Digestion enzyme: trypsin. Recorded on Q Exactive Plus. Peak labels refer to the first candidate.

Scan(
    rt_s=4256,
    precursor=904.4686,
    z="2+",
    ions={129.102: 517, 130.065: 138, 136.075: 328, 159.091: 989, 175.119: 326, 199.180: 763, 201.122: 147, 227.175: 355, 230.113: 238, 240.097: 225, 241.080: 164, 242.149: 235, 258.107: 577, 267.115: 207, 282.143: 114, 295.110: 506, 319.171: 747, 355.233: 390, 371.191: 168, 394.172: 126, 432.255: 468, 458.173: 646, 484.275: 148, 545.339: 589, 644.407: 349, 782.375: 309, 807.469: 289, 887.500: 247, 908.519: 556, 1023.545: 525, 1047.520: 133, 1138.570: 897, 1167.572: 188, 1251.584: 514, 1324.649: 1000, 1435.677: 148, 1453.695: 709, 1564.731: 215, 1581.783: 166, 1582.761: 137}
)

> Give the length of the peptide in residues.
A total of 15 residues.

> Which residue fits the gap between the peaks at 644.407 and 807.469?
It works out to 163.062, which fits tyrosine (Y) (residue mass 163.063).

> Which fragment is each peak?
175.12,y1 +R
319.17,y3 +GS
432.26,y4 +L
545.34,y5 +L
644.41,y6 +V
807.47,y7 +Y
908.52,y8 +T
1023.55,y9 +D
1138.57,y10 +D
1324.65,y11 +W
1453.70,y12 +E
227.18,b2 +LL
355.23,b3 +Q
484.28,b4 +E
1435.68,y12-H2O
1564.73,y13-NH3
782.38,y13-H2O(2+)
199.18,a2
230.11,internal QE-CO
240.10,internal QE-H2O
242.15,internal LQ
258.11,internal QE
371.19,internal LQE
136.08,imm. Y
159.09,imm. W

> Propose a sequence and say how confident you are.
1) LLQEWDDTYVLLGSR (0.99)

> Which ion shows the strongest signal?
The peak at m/z 1324.649 is assigned to y11, which represents the last 11 residues (WDDTYVLLGSR), charge 1+.

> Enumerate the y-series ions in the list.
y1, y3, y4, y5, y6, y7, y8, y9, y10, y11 and y12.

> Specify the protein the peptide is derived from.
Uncharacterized protein (PTTT1_LOCUS10964, A0A8J9SHA4), residues 28 to 42.

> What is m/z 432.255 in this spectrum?
The ion y4 gives the peak at m/z 432.255; it corresponds to the last 4 residues (LGSR), charge 1+.